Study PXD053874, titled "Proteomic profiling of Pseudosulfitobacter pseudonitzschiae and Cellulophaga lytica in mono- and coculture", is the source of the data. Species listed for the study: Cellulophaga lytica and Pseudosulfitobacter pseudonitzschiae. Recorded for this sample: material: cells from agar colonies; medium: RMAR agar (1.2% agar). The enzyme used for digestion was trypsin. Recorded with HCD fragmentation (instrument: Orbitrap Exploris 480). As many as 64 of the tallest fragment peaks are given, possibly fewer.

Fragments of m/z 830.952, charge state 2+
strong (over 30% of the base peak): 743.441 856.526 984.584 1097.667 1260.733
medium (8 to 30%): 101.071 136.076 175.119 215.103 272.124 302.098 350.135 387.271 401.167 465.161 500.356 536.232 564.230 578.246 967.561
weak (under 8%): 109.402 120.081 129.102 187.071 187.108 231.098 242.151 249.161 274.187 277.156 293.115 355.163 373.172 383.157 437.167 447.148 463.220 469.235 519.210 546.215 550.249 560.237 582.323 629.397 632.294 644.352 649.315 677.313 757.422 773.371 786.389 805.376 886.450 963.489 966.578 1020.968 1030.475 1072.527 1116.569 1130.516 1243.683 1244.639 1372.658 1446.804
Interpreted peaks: {"y1+": 175.119, "y2+": 274.187, "y3+": 387.271, "y4+": 500.356, "y5+": 629.397, "y6+": 743.441, "y7+": 856.526, "y8+": 984.584, "y9+": 1097.667, "y10+": 1260.733, "y12+": 1446.804, "b2+": 215.103, "b3+": 272.124, "b4+": 401.167, "b5+": 564.230, "b6+": 677.313, "b7+": 805.376, "y8-H2O+": 966.578, "y8-NH3+": 967.561, "b4-H2O+": 383.157, "b5-H2O+": 546.215, "a2+": 187.108, "a4+": 373.172, "a5+": 536.232, "a6+": 649.315, "internal GE": 187.071, "internal IQ": 242.151, "internal YI-CO": 249.161, "internal YI": 277.156, "internal EY": 293.115, "internal DGE": 302.098, "internal GEY": 350.135, "internal GEYI": 463.220, "internal DGEY": 465.161, "Q immonium": 101.071, "Y immonium": 136.076}
Rank 1: VDGEYIQLNEILVR, secure
Modifications: none
Formula: C74H121N19O24
Calculated mass: 1659.8832 Da
Matched intensity: 83%
Backbone bonds with an ion: 12 of 13
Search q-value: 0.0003
Source protein: Band 7 protein (Celly_2960, F0RCP5)
Residues: 160-173
Taxon: Cellulophaga lytica
Measured neutral mass: 1659.889 Da
Order not shown by the fragments: V1-D2